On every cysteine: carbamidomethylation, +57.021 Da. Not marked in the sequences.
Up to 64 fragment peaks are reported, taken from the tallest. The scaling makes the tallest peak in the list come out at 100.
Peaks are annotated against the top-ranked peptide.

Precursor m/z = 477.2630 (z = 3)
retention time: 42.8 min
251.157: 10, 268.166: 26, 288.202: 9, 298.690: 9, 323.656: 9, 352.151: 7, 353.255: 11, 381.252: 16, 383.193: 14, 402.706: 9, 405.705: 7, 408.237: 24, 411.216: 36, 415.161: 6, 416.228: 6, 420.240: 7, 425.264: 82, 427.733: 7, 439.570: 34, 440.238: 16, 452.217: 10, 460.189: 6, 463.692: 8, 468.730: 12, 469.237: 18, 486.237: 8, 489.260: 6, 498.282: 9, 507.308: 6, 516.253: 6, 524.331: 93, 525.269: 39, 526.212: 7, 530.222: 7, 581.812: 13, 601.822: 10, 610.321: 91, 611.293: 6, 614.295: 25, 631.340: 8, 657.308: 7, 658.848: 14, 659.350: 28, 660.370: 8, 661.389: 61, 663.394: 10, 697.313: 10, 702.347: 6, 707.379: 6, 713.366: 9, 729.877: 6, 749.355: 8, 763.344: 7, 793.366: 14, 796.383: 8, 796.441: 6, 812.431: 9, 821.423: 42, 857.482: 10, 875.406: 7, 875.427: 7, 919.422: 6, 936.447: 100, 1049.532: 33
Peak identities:
* 288.202 = y2 +LR
* 425.264 = y3 +H
* 524.331 = y4 +V
* 661.389 = y5 +H
* 821.423 = y6 +C
* 411.216 = y6^2+
* 936.447 = y7 +D
* 468.730 = y7^2+
* 1049.532 = y8 +I
* 525.269 = y8^2+
* 581.812 = y9^2+ +L
* 610.321 = y10^2+ +G
* 658.848 = y11^2+ +P
* 439.570 = y11^3+
* 268.166 = b3 +LPG
* 381.252 = b4 +L
* 408.237 = y3-17
* 507.308 = y4-17
* 402.706 = y6-17^2+
* 919.422 = y7-17
* 353.255 = a4
* 526.212 = int. IDCH
What it could be:
- LPGLIDCHVHLR | secure
Formula: C63H104N20O16S; Explained intensity: 66%; Measured neutral mass: 1428.767 Da; Order taken from the database: L11-R12

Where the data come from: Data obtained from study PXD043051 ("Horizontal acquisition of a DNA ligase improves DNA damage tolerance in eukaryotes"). Sample species: Adineta vaga. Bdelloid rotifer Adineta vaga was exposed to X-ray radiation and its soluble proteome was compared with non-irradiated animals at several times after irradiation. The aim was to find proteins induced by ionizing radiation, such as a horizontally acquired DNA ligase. The sample: material: whole animal soluble protein extract. Protein digestion was performed with trypsin. These spectra were measured on timsTOF Pro.